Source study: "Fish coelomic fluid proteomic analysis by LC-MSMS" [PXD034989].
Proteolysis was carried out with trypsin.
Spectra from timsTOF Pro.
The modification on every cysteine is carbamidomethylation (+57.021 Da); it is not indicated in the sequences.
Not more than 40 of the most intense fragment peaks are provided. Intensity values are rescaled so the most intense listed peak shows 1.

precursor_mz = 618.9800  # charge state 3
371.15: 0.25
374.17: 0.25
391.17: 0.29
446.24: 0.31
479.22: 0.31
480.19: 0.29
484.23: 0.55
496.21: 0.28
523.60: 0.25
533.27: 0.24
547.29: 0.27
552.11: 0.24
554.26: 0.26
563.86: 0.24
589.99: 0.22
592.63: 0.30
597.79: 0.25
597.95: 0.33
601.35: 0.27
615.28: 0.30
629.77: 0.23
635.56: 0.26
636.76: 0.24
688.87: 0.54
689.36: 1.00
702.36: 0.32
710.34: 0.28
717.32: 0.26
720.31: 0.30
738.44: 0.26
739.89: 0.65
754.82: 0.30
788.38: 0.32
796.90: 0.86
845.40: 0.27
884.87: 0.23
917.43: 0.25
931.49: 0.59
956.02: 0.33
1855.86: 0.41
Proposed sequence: YVDTPYGKPSDALIMGK (60%)
Neutral mass: 1853.918 Da
Interpreted peaks: y9 at 931.49; y13(2+) at 688.87; y15(2+) +DT at 796.90; b4 at 479.22; y15-NH3(2+) at 788.38